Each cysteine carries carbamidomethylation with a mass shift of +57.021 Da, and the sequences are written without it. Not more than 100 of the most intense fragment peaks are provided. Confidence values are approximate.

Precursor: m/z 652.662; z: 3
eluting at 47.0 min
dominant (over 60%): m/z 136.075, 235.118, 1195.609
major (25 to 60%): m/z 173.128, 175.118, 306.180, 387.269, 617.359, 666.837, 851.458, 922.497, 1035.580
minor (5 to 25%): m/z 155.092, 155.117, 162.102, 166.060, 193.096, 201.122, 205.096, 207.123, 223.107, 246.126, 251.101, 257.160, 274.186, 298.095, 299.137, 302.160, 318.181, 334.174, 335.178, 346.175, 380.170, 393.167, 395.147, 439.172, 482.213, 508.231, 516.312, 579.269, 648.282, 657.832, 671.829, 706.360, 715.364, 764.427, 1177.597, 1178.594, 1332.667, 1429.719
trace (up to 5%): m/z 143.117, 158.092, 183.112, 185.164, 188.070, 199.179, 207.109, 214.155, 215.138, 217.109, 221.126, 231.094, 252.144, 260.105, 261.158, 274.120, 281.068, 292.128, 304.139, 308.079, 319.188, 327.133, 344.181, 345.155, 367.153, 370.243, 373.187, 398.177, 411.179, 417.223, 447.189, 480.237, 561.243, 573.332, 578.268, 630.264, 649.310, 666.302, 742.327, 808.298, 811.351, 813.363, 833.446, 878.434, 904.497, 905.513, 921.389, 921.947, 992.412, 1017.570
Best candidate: LSYYPHCLASFTELVR
Conf.: 99%
PTMs: only the fixed ones
Formula: C90H134N22O25S
Share of listed intensity explained: 76%
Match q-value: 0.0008
Order not fixed by the main ion series: none
Annotation:
mz,ion
235.12,internal-PH
136.08,imm. Y
1195.61,y10
922.50,y8
851.46,y7
1035.58,y9
173.13,a2
617.36,y5
666.84,y11 2+
175.12,y1
387.27,y3
201.12,b2
715.36,y12 2+
299.14,internal-YY-CO
764.43,y6
298.10,internal-HC
395.15,internal-PHC
516.31,y4
1429.72,y12
223.11,internal-SY-CO
1332.67,y11
207.12,internal-PH-CO
346.18,b3-H2O
579.27,internal-PHCLA
1178.59,y10-H2O M+1
251.10,internal-SY
246.13,internal-CL-CO
274.19,y2
508.23,internal-PHCL
1177.60,y10-H2O
257.16,y2-NH3
706.36,y12-H2O 2+
657.83,y11-H2O 2+
482.21,internal-HCLA
417.22,y7-H2O 2+
345.16,internal-CLA
327.13,internal-YY
411.18,internal-HCL
344.18,internal-TEL
833.45,y7-H2O
274.12,internal-CL
158.09,y1-NH3
1017.57,y9-H2O
183.11,b2-H2O
666.30,internal-PHCLAS
921.39,b7
370.24,y3-NH3
561.24,internal-YYPH
878.43,y14 2+
921.95,y15 2+

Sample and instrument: Sample conditions: genotype: wild type. Proteolytic enzyme: trypsin. Frag. method: HCD.